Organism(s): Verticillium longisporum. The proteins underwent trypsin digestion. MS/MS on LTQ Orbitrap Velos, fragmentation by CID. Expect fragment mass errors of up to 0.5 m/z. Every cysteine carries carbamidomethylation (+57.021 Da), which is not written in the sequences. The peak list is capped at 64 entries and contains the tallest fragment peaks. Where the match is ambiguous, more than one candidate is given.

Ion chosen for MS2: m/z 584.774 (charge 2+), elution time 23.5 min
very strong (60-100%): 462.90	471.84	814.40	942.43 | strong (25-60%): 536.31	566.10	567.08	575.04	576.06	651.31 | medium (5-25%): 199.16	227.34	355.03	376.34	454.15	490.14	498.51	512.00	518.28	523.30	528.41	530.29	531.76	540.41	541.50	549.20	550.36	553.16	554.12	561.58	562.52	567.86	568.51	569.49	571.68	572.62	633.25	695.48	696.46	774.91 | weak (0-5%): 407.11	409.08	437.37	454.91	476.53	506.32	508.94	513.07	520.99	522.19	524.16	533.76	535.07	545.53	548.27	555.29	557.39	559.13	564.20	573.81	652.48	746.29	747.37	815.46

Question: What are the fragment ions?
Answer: 376.34 [y3 +SNR], 536.31 [y4 +C], 651.31 [y5 +D], 814.40 [y6 +Y], 942.43 [y7 +Q], 471.84 [y7^2+], 528.41 [y8^2+ +L], 227.34 [b2 +LL], 462.90 [y7-18^2+], 199.16 [a2], 518.28 [b4 or y4-18], 652.48 [y5 M+1], 815.46 [y6 M+1]

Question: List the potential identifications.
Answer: LLQYDCSNR [0.99]

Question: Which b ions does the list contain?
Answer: b2.

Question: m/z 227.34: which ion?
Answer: m/z 227.34 is identified as b2, representing the first 2 residues (LL), charge 1+.

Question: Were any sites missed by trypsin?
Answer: No missed cleavages.

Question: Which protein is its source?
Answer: Cyanovirin-N domain-containing protein (BN1723_008364, A0A0G4NRF8), residues 72 to 80 (not unique: other genes encoding it, 2).